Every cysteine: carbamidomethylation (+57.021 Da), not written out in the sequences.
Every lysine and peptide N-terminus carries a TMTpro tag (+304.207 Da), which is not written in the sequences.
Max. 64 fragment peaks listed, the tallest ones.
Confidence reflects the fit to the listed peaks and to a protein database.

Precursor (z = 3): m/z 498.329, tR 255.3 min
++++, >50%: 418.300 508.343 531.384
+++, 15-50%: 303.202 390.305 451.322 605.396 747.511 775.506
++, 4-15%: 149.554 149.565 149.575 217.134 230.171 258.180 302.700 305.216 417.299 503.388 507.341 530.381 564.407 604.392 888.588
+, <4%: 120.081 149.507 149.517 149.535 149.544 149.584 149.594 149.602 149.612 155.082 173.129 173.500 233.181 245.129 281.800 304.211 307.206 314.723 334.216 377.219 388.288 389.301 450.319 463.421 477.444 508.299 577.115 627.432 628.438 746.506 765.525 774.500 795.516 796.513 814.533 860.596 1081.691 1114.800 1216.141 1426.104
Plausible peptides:
  IIPFLPGK - very high, 99%
Chemical formula: C61[13C]14H123N11[15N]4O15; Theoretical neutral mass: 1491.9674 Da; Explained intensity: 77%; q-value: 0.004; Observed mass: 1491.965 Da; Order not shown by the fragments: none
Ion assignments: 120.081: immonium F, 155.082: int. PG, 217.134: int. PF-CO, 245.129: int. PF, 303.202: y3^2+, 305.216: tag ion, 390.305: a1, 418.300: b1, 451.322: y1, 503.388: a2, 508.343: y2, 531.384: b2, 605.396: y3, 628.438: b3, 747.511: a4, 775.506: b4, 860.596: a5, 888.588: b5

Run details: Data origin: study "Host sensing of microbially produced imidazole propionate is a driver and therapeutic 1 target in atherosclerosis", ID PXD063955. Sample organism: Mus musculus. Digestion was done with trypsin. Note that the data were acquired on Orbitrap Fusion with HCD fragmentation.